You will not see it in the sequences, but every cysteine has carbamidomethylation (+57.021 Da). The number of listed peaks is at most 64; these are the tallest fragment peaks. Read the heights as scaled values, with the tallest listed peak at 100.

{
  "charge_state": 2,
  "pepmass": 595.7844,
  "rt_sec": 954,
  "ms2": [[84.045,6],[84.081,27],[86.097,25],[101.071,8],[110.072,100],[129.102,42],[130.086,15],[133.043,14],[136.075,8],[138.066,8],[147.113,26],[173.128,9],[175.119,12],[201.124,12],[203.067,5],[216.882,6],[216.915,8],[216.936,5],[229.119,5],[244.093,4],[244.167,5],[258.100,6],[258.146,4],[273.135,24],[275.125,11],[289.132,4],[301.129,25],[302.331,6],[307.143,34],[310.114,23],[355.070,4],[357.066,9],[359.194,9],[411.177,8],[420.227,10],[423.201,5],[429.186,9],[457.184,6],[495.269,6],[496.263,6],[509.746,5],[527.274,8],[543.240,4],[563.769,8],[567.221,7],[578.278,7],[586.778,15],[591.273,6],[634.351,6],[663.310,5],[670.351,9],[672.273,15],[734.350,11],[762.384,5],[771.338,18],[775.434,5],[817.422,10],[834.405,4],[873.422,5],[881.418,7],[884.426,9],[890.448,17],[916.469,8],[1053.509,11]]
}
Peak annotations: 84.045 imm. E-18 | 84.081 imm. K-17 | 86.097 imm. L/I | 101.071 imm. Q | 110.072 imm. H | 129.102 y1-18 | 130.086 y1-17 | 133.043 imm. C(cam) | 136.075 imm. Y | 147.113 y1 | 201.124 EV-28 internal | 229.119 EV internal | 244.093 NE internal | 273.135 a2 | 289.132 y2-18 | 301.129 b2 | 307.143 y2 | 411.177 b3-18 | 420.227 y3 | 429.186 b3 | 543.240 b4 | 586.778 p-18(2+) | 672.273 b5 | 762.384 y6 | 771.338 b6 | 873.422 y7-17 | 884.426 b7 | 890.448 y7 | 1053.509 y8
Best match: HYQNEVLCK
Match confidence: 99%
Modified residues: only the fixed ones; Chemical formula: C51H79N15O16S; Mass error: -0.6 ppm; Intensity explained: 66%; Bond coverage: 8 of 8; Protein: Serine/threonine-protein phosphatase 2A activator (QR46_4460, A0A132NPA2); Protein positions: 301-309; Organism: Giardia duodenalis; Order not fixed by the main ion series: none

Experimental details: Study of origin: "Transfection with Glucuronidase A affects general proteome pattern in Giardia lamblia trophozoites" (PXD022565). The sample comes from Giardia duodenalis assemblage B. Conditions of this sample: strain: WBC6; material: trophozoites; genotype: wild type (untransfected); medium: modified TYI-S-33. Proteins were subjected to digestion with trypsin. Measured on Q Exactive HF (HCD).